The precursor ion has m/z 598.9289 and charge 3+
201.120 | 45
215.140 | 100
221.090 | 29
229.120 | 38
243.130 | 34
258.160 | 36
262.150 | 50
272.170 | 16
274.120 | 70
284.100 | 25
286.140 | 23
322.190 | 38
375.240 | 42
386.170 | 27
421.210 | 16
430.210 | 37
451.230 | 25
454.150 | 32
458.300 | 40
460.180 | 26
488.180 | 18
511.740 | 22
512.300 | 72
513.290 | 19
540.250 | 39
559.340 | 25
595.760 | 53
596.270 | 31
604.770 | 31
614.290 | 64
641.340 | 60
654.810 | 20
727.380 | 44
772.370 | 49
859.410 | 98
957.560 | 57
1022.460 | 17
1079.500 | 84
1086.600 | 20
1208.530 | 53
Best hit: DADWVEGYSMEHLSR
Estimated probability: 99%
Modifications: none
Chemical formula: C77H111N21O27S
Precursor error: -1.7 ppm
Matched intensity: 55%
Cleavages seen: 10 of 14
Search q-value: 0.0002
From protein: Vitamin K-dependent gamma-carboxylase (Ggcx, O88496)
Protein positions: 220-234
Organism: Rattus norvegicus
Precursor neutral mass: 1793.765 Da
Specificity: one end was not made by the enzyme
Order not fixed by the main ion series: D1-W4, S14-R15
Assigned peaks:
201.120 | 45 = n/a
215.140 | 100 = n/a
221.090 | 29 = internal-GY
229.120 | 38 = internal-VE
243.130 | 34 = n/a
258.160 | 36 = n/a
262.150 | 50 = y2
272.170 | 16 = n/a
274.120 | 70 = n/a
284.100 | 25 = n/a
286.140 | 23 = internal-VEG
322.190 | 38 = n/a
375.240 | 42 = y3
386.170 | 27 = n/a
421.210 | 16 = y7-H2O++
430.210 | 37 = y7++
451.230 | 25 = n/a
454.150 | 32 = n/a
458.300 | 40 = n/a
460.180 | 26 = a4
488.180 | 18 = b4
511.740 | 22 = y8++
512.300 | 72 = y4
513.290 | 19 = n/a
540.250 | 39 = y9++
559.340 | 25 = n/a
595.760 | 53 = y10-H2O++
596.270 | 31 = y10-NH3++
604.770 | 31 = y10++
614.290 | 64 = n/a
641.340 | 60 = y5
654.810 | 20 = n/a
727.380 | 44 = n/a
772.370 | 49 = y6
859.410 | 98 = y7
957.560 | 57 = n/a
1022.460 | 17 = y8
1079.500 | 84 = y9
1086.600 | 20 = n/a
1208.530 | 53 = y10

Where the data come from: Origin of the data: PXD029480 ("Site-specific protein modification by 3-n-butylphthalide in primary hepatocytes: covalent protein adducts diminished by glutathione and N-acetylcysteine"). The sample under study is from Rattus norvegicus. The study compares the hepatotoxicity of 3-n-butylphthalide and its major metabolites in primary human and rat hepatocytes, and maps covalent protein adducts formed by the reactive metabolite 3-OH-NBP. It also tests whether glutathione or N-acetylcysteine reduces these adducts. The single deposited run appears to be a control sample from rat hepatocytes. Primary rat hepatocyte proteins digested and analysed by LC-MS/MS on a Q Exactive HF-X to identify 3-OH-NBP-modified Cys, Lys and Ser sites. Digestion of the proteins employed trypsin. The instrument used was Q Exactive HF-X.